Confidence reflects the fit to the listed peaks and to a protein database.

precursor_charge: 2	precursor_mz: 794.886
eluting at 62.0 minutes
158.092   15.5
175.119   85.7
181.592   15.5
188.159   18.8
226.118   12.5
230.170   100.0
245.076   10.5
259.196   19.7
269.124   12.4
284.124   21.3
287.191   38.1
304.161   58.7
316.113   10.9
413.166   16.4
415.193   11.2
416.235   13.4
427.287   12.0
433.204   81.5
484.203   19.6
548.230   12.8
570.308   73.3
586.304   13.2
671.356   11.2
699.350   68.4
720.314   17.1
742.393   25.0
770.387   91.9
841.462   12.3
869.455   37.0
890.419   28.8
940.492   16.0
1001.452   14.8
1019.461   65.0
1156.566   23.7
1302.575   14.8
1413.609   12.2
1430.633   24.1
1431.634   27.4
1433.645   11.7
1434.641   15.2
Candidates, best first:
- [TMT6plex]-GPADEAVATDEER, 99%
PTMs: a TMT 6/10/11-plex tag on the N-terminus; Elemental formula: C62[13C]4H106N17[15N]O27; Calculated mass: 1587.7579 Da; Precursor neutral mass: 1587.757 Da; Order not fixed by the main ion series: P2-D4
Fragment matches: 175.119 (y1); 304.161 (y2); 433.204 (y3); 548.230 (y4); 720.314 (y6); 890.419 (y8); 1019.461 (y9); 1302.575 (y12); 287.191 (b1); 570.308 (b4); 699.350 (b5); 770.387 (b6); 869.455 (b7); 940.492 (b8); 1156.566 (b10); 158.092 (y1-NH3); 415.193 (y3-H2O); 1001.452 (y9-H2O); 259.196 (a1); 427.287 (a3); 671.356 (a5); 742.393 (a6); 841.462 (a7); 245.076 (int. DE); 284.124 (int. PAD); 316.113 (int. ADE); 413.166 (int. PADE); 484.203 (int. PADEA); 230.170 (whole tag)

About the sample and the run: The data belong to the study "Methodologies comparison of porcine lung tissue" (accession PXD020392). The sample was prepared from Sus scrofa domesticus. Sample details: material: lung tissue; tmt mix: control and hydrogen sulfide inhalation lung samples; fraction: fraction 4. Digested with trypsin. Spectra from Orbitrap Fusion Lumos, fragmentation method HCD.